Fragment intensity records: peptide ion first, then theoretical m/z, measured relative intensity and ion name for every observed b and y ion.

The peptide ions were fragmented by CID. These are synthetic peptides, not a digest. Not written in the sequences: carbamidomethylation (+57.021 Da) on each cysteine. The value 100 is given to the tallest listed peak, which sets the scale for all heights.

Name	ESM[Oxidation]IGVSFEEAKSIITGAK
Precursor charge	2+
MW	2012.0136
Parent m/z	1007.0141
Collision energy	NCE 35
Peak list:
1) 364.117=12 b3
2) 376.219=15 y4
3) 444.779=4 y9++
4) 477.201=8 b4
5) 489.303=17 y5
6) 509.301=4 y10++
7) 534.223=7 b5
8) 602.387=18 y6
9) 633.291=11 b6
10) 647.356=6 y12++
11) 689.419=26 y7
12) 706.324=7 b13++
13) 720.323=18 b7
14) 740.406=19 y14++
15) 768.917=15 y15++
16) 817.514=20 y8
17) 819.408=7 b15++
18) 825.459=24 y16++
19) 867.392=33 b8
20) 869.932=12 b16++
21) 888.551=33 y9
22) 898.977=17 y17++
23) 933.961=29 b18++
24) 942.493=55 y18++
25) 996.434=12 b9
26) 1017.594=26 y10
27) 1125.477=8 b10
28) 1146.636=29 y11
29) 1196.514=11 b11
30) 1293.705=36 y12
31) 1380.737=100 y13
32) 1411.641=2 b13
33) 1479.805=17 y14
34) 1524.725=7 b14
35) 1536.827=35 y15
36) 1637.809=6 b15
37) 1649.911=11 y16
38) 1738.857=2 b16
39) 1795.878=1 b17
40) 1796.946=2 y17
41) 1866.915=5 b18
42) 1883.978=1 y18

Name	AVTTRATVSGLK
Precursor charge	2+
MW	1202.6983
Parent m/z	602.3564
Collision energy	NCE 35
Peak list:
1) 171.113=1 b2
2) 260.197=7 y2
3) 272.160=2 b3
4) 300.677=1 b6++
5) 317.218=11 y3
6) 338.205=1 y7++
7) 373.208=2 b4
8) 400.735=1 b8++
9) 404.250=32 y4
10) 416.256=6 y8++
11) 444.251=1 b9++
12) 466.780=6 y9++
13) 472.762=6 b10++
14) 503.319=13 y5
15) 517.304=27 y10++
16) 529.304=19 b11++
17) 529.309=19 b5
18) 566.838=8 y11++
19) 604.366=1 y6
20) 675.404=16 y7
21) 701.394=12 b7
22) 800.462=38 b8
23) 831.505=2 y8
24) 887.495=23 b9
25) 932.552=5 y9
26) 944.516=57 b10
27) 1033.600=18 y10
28) 1057.600=100 b11
29) 1132.668=1 y11

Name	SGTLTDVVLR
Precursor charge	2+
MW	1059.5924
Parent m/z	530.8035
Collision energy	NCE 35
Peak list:
1) 175.119=9 y1
2) 246.108=19 b3
3) 288.203=23 y2
4) 351.711=1 y6++
5) 359.193=19 b4
6) 387.271=24 y3
7) 408.253=2 y7++
8) 458.777=22 y8++
9) 460.240=16 b5
10) 486.340=13 y4
11) 487.287=4 y9++
12) 575.267=6 b6
13) 601.367=42 y5
14) 674.336=13 b7
15) 702.414=100 y6
16) 773.404=15 b8
17) 815.499=35 y7
18) 886.488=17 b9
19) 916.546=3 y8
20) 973.568=1 y9

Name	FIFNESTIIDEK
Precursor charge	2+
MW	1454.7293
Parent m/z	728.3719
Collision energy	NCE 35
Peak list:
1) 261.160=16 b2
2) 276.155=8 y2
3) 391.182=31 y3
4) 403.219=1 y7++
5) 408.228=5 b3
6) 467.740=1 y8++
7) 504.266=28 y4
8) 522.271=5 b4
9) 524.761=1 y9++
10) 598.296=35 y10++
11) 617.350=10 y5
12) 651.314=19 b5
13) 654.838=3 y11++
14) 718.398=15 y6
15) 738.346=1 b6
16) 805.430=51 y7
17) 839.393=2 b7
18) 934.473=26 y8
19) 952.477=9 b8
20) 1048.516=42 y9
21) 1065.562=15 b9
22) 1180.589=8 b10
23) 1195.584=100 y10
24) 1308.668=1 y11
25) 1309.631=4 b11